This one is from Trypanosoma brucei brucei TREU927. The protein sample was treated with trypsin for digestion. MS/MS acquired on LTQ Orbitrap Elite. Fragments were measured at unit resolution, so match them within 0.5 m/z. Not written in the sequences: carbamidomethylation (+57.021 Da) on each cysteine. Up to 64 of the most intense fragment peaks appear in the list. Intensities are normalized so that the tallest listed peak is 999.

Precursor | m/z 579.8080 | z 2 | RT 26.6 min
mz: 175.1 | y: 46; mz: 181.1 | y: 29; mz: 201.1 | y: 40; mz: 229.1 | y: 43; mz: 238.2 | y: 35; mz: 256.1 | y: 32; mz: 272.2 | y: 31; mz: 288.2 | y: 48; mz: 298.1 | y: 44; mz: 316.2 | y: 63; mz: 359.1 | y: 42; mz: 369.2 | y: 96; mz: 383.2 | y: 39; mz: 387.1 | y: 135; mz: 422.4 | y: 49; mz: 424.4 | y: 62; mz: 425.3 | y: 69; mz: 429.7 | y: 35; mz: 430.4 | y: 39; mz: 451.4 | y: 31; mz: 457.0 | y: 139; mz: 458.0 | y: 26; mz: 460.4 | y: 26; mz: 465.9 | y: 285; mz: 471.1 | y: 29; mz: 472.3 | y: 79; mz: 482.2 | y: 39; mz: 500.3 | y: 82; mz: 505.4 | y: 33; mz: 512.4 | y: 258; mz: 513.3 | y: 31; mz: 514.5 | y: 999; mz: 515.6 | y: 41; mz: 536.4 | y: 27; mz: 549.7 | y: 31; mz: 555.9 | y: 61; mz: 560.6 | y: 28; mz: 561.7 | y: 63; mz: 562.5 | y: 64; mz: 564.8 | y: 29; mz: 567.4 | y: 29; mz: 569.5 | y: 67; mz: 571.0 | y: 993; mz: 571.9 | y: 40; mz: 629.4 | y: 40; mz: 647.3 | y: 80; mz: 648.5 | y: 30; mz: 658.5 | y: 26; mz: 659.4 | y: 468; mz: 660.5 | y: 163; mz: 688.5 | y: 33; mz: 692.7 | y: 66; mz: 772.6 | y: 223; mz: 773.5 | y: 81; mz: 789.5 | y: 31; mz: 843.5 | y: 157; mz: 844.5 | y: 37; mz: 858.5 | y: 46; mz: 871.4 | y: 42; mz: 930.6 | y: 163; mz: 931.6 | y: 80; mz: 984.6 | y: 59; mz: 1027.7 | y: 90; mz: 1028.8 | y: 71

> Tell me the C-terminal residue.
It is arginine (R).

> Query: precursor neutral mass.
Subtract 1.00728 from the m/z and multiply the result by 2: 1157.601 Da.

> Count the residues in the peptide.
A total of 10 residues.

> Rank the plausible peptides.
MPSALFSHIR (99%)

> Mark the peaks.
175.1 (y1 +R) | 425.3 (y3 +HI) | 512.4 (y4 +S) | 659.4 (y5 +F) | 772.6 (y6 +L) | 843.5 (y7 +A) | 930.6 (y8 +S) | 465.9 (y8++) | 1027.7 (y9 +P) | 514.5 (y9++) | 229.1 (b2 +MP) | 316.2 (b3 +S) | 500.3 (b5 +AL) | 647.3 (b6 +F) | 871.4 (b8 +SH) | 984.6 (b9 +I) | 457.0 (y8-H2O++) | 298.1 (b3-H2O) | 369.2 (b4-H2O) | 482.2 (b5-H2O) | 629.4 (b6-H2O) | 201.1 (a2) | 359.1 (a4) | 472.3 (a5) | 387.1 (y6++ or b4) | 571.0 (precursor-H2O++) | 513.3 (y4 isotope) | 648.5 (b6 isotope) | 660.5 (y5 isotope) | 773.5 (y6 isotope) | 844.5 (y7 isotope) | 931.6 (y8 isotope) | 1028.8 (y9 isotope)

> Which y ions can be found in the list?
y1, y3, y4, y5, y6, y7, y8 and y9.

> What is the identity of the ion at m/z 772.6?
The peak at m/z 772.6 belongs to y6, i.e. the last 6 residues (LFSHIR), charge 1+.